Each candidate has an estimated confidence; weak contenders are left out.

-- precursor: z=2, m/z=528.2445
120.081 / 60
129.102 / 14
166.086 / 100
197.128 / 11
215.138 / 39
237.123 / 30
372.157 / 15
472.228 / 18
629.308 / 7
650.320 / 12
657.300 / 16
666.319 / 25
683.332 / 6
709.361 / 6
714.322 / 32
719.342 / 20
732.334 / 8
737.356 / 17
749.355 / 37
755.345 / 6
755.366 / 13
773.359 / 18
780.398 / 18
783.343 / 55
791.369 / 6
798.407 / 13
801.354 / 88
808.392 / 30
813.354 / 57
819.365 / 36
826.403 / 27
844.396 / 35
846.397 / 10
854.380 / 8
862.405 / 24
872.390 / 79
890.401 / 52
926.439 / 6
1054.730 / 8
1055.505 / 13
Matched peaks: y1 at 166.086, y2 at 237.123, y6 at 666.319, y7 at 813.354, y8 at 926.439, b6 at 732.334, b7 at 819.365, b8 at 890.401, y7-CH4SO at 749.355, b3-H2O at 372.157, b5-H2O at 657.300, b6-H2O at 714.322, b7-CH4SO at 755.366, b7-H2O at 801.354, b8-CH4SO at 826.403, b8-H2O at 872.390, a2 at 215.138, a7 at 791.369, a8 at 862.405, immonium F at 120.081
Best hit: EIM[Oxidation]REGSAF
Posterior probability: 99%
Mods: oxidation on M3 | Elemental formula: C44H70N12O16S | Explained intensity: 70% | Protein match: Double-strand-break repair protein rad21 homolog (RAD21, O60216) | Protein positions: 169-177 | Observed mass: 1054.474 Da | Residues whose order the peaks leave open: R4-G6

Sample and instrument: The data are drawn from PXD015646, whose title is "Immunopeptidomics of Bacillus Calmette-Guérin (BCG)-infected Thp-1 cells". Sample conditions: organism: Homo sapiens infected with Mycobacterium bovis BCG; strain: THP-1; material: macrophage-like cells (PMA-differentiated); treatment: infection with BCG-GFP; extract: HLA class I-bound peptides (W6/32 immunoprecipitation); fraction: pooled odd HPLC fractions. These peptides were analyzed without prior protease digestion. Which instrument? Orbitrap Fusion Lumos.